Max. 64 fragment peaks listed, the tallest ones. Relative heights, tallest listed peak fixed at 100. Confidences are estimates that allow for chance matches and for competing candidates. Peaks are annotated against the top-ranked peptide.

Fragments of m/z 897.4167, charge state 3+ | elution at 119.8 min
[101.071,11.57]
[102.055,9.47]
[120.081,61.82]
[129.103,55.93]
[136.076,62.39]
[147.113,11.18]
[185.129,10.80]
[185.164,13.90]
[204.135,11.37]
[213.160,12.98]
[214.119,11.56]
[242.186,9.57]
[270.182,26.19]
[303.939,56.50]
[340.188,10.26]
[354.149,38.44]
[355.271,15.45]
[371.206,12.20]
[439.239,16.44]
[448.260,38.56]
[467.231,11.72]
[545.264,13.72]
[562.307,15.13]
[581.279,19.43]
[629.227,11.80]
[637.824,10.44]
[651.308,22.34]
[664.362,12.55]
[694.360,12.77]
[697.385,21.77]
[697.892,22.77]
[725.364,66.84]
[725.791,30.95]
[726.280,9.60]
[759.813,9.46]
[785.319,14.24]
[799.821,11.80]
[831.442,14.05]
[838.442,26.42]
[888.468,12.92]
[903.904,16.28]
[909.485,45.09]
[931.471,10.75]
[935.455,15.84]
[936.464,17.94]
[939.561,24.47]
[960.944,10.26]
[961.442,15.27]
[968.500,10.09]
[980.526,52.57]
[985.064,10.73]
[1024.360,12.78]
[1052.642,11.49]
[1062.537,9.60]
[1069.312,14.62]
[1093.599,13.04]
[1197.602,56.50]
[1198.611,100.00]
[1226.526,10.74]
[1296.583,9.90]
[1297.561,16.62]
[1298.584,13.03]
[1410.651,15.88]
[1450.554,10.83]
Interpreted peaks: 147.113 (y1) | 204.135 (y2) | 448.260 (y4) | 562.307 (y5) | 725.364 (y6) | 838.442 (y7) | 909.485 (y8) | 980.526 (y9) | 1093.599 (y10) | 214.119 (b2) | 1450.554 (b12) | 725.791 (b12++) | 129.103 (y1-H2O) | 120.081 (Imm-F) | 136.076 (Imm-Y)
First choice: VNNVFDHFSDC[Carbamidomethyl]DFLAALYNPFGK
Estimated probability: 0.99
Modified residues: carbamidomethylation on C11
Theoretical neutral mass: 2689.2271 Da
Mass error: +0.4 ppm
Bonds covered: 11 of 22
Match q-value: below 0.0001
Source protein: Tumor necrosis factor alpha-induced protein 8 (Tnfaip8, Q921Z5)
Protein positions: 155-177
Precursor neutral mass: 2689.228 Da
Stretches of unproven order: V1-N2, N3-D12, P20-F21

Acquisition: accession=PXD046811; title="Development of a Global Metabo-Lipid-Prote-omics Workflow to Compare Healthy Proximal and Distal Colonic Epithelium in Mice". Source species: Mus musculus. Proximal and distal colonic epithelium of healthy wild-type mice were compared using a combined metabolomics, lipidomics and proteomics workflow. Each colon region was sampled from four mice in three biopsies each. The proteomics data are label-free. The digesting enzyme was trypsin. Mass spectrometer: Q Exactive HF-X. Fragmentation method: HCD.